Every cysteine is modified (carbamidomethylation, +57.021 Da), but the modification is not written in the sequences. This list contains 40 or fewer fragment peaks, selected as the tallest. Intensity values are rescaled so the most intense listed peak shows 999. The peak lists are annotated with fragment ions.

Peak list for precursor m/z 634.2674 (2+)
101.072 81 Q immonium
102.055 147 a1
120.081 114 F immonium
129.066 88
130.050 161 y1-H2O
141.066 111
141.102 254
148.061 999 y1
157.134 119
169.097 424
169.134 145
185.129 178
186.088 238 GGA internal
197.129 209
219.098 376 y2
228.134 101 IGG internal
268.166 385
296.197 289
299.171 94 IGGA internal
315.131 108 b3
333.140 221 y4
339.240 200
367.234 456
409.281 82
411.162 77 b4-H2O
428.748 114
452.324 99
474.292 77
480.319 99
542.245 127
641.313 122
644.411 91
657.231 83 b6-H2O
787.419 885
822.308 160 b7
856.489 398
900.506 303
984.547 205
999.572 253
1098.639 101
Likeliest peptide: EGQNMDFIGGAE (90%)
Mods: none | Backbone bonds with an ion: 5 of 11 | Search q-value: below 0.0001 | Protein: Large ribosomal subunit protein uL23 (rplW, Q7MYF3) | Protein's organism: Photorhabdus laumondii | Observed mass: 1266.520 Da | Residues the ladder does not order: E1-Q3, N4-F7
Probable second peptide in the scan: APVVIPTDVEVK (2+), giving b2 169.097, b3 268.166, b4 367.234, y4 474.292, b5 480.319, y7 787.419, y8 900.506, y9 999.572, y10 1098.639

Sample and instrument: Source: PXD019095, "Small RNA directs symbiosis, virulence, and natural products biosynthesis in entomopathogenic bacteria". Organism of origin: Photorhabdus laumondii. Proteolysis was carried out with trypsin. What were the spectra measured on? Q Exactive.